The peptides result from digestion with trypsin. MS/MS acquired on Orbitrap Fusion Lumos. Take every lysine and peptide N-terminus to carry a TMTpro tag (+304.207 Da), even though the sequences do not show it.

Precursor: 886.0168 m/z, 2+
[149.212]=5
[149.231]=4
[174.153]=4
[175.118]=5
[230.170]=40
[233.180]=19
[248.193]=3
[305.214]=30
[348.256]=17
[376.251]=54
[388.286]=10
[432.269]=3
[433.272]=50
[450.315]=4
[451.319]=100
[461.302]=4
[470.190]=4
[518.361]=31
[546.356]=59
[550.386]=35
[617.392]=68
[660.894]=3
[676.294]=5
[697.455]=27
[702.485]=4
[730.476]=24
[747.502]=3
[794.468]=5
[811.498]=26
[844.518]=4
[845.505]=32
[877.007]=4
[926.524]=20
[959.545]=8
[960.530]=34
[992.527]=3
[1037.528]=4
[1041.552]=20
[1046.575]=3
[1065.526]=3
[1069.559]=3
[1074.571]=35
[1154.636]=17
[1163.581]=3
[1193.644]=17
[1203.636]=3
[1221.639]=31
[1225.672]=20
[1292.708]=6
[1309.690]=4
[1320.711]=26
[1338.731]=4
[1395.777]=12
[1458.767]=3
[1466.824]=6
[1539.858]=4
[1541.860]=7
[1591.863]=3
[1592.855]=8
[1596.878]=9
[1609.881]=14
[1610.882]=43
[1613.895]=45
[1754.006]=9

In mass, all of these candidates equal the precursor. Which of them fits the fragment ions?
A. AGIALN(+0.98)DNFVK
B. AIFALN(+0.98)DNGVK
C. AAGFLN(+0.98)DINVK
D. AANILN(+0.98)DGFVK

Answer: A, AGIALN(+0.98)DNFVK. Match counts for b and y ions: 19 for A, 6 for B, 6 for C and 8 for D.

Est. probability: 99%
Labelled peaks: y1 451.32, b4 617.39, b3 546.36, b1 376.25, b2 433.27, b8 1074.57, y2 550.39, b7 960.53, b6 845.51, b9 1221.64, a3 518.36, tag ion 305.21, y3 697.46, y4 811.50, b10 1320.71, b5 730.48, y8 1225.67, y5 926.52, y6 1041.55, a9 1193.64, a1 348.26, y7 1154.64, y10 1395.78, a10 1292.71, y4-NH3 794.47, parent-H2O^2 877.01, a5 702.49, b9-H2O 1203.64, a8 1046.58